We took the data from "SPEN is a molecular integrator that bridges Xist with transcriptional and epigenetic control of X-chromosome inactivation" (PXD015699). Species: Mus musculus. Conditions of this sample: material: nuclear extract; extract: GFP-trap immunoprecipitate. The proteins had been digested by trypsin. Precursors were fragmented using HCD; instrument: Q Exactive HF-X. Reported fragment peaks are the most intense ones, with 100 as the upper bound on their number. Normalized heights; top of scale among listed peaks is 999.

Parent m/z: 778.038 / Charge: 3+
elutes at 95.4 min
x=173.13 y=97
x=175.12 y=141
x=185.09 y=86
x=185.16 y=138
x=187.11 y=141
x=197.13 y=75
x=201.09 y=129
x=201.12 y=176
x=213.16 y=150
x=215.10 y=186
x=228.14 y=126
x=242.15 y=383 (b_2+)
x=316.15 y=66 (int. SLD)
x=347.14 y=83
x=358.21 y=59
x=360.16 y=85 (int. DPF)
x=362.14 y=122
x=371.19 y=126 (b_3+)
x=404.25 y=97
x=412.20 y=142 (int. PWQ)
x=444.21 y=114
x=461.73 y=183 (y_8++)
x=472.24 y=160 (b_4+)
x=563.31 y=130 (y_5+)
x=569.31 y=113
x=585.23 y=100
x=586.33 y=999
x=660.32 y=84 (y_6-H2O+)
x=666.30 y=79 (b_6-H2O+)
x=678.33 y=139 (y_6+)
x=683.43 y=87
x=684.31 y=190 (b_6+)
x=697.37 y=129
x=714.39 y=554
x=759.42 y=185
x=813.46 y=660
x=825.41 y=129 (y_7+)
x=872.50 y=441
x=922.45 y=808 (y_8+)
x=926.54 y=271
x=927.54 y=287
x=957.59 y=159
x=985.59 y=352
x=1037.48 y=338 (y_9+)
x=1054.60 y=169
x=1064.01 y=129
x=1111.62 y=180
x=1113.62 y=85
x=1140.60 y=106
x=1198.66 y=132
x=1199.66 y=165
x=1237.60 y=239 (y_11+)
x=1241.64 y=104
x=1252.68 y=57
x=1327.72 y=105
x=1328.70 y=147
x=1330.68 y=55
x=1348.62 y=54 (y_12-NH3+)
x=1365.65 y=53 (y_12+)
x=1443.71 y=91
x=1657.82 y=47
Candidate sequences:
* LQETPDPWQSLDPFDSLESK	0.99
Modifications: none
Explained intensity: 30%
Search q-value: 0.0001
Precursor neutral mass: 2331.092 Da